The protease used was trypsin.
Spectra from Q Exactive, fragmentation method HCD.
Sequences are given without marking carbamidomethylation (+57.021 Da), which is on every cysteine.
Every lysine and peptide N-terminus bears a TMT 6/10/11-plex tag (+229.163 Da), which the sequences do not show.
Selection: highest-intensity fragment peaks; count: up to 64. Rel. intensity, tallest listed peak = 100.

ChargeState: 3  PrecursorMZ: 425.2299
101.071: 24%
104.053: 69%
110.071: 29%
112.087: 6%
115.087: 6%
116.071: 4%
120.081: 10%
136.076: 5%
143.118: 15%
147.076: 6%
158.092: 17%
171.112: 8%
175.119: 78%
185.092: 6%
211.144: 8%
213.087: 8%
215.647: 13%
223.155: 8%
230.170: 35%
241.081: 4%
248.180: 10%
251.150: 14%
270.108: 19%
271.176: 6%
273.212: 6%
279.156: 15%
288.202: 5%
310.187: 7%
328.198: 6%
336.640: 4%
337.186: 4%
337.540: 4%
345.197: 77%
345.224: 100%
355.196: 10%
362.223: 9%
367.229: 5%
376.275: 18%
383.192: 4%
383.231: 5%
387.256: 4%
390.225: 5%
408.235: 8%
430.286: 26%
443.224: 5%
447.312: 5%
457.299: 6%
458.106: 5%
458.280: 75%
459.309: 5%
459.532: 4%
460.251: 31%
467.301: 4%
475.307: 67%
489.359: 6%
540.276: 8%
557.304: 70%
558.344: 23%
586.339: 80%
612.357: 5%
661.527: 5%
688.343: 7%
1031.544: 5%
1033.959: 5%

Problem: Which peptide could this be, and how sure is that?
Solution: DIQMPDGIR, high

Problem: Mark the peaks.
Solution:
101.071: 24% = imm. Q
104.053: 69% = imm. M
110.071: 29% = unknown
112.087: 6% = imm. R-NH3
115.087: 6% = unknown
116.071: 4% = unknown
120.081: 10% = unknown
136.076: 5% = unknown
143.118: 15% = GI-CO internal
147.076: 6% = unknown
158.092: 17% = y1-NH3
171.112: 8% = GI internal
175.119: 78% = y1
185.092: 6% = PD-CO internal
211.144: 8% = unknown
213.087: 8% = PD internal
215.647: 13% = unknown
223.155: 8% = unknown
230.170: 35% = cleaved tag
241.081: 4% = unknown
248.180: 10% = unknown
251.150: 14% = unknown
270.108: 19% = PDG internal
271.176: 6% = y2-NH3
273.212: 6% = unknown
279.156: 15% = y5^2
288.202: 5% = y2
310.187: 7% = unknown
328.198: 6% = y3-NH3
336.640: 4% = unknown
337.186: 4% = unknown
337.540: 4% = unknown
345.197: 77% = b1
345.224: 100% = y3
355.196: 10% = unknown
362.223: 9% = unknown
367.229: 5% = unknown
376.275: 18% = unknown
383.192: 4% = PDGI internal
383.231: 5% = unknown
387.256: 4% = unknown
390.225: 5% = unknown
408.235: 8% = unknown
430.286: 26% = a2
443.224: 5% = y4-NH3
447.312: 5% = unknown
457.299: 6% = unknown
458.106: 5% = unknown
458.280: 75% = b2
459.309: 5% = unknown
459.532: 4% = unknown
460.251: 31% = y4
467.301: 4% = unknown
475.307: 67% = unknown
489.359: 6% = unknown
540.276: 8% = y5-NH3
557.304: 70% = y5
558.344: 23% = a3
586.339: 80% = b3
612.357: 5% = unknown
661.527: 5% = unknown
688.343: 7% = y6
1031.544: 5% = unknown
1033.959: 5% = unknown

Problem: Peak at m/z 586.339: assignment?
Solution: m/z 586.339 represents b3, namely the first 3 residues (DIQ), charge 1+.

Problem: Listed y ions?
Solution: y1, y2, y3, y4, y5 and y6.

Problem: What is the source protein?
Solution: Cytoplasmic dynein 1 heavy chain 1 (Dync1h1, Q9JHU4), residues 4291 to 4299.